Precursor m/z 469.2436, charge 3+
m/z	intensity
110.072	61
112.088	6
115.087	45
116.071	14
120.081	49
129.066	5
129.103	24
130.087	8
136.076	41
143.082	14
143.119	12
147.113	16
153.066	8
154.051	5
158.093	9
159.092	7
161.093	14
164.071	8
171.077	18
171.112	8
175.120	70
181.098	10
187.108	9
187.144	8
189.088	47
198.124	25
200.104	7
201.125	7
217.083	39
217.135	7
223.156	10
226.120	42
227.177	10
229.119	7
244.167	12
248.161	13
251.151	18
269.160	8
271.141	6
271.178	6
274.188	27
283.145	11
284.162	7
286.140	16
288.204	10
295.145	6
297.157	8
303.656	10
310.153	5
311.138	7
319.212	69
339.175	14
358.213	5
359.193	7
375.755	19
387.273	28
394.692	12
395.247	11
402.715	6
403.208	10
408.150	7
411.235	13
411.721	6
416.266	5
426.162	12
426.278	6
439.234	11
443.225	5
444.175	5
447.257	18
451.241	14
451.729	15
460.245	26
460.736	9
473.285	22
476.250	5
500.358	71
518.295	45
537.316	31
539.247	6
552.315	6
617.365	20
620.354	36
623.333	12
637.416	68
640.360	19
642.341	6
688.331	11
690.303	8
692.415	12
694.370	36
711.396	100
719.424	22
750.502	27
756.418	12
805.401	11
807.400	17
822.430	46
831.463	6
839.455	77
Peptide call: ESGSTIDVVAAQTK (0.90)
Modifications: none; Elemental formula: C58H100N16O24; Calculated mass: 1404.7096 Da; Precursor error: -0.5 ppm; Cleavages seen: 8 of 13; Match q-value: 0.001; Observed mass: 1404.709 Da; Order taken from the database: E1-S2, G3-I6, A11-Q12
Interpreted peaks: y(2)-NH3++ = 116.071 | y(1)-H2O = 129.103 | y(1)-NH3 = 130.087 | y(1) = 147.113 | a(2) = 189.088 | b(2) = 217.083 | y(2) = 248.161 | y(3)-H2O = 358.213 | y(3)-NH3 = 359.193 | b(5)-H2O = 444.175 | y(4) = 447.257 | y(5) = 518.295 | y(6) = 617.365 | b(7) = 690.303 | y(8) = 831.463
Probably co-isolated: STLHLVLR (2+, m/z 469.79): y(1) = 175.120 | y(2) = 288.204 | y(3) = 387.273 | b(4) = 439.234 | y(4) = 500.358 | b(5) = 552.315 | y(5) = 637.416 | y(6) = 750.502

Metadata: Cleaved with trypsin. Precursors were fragmented using HCD.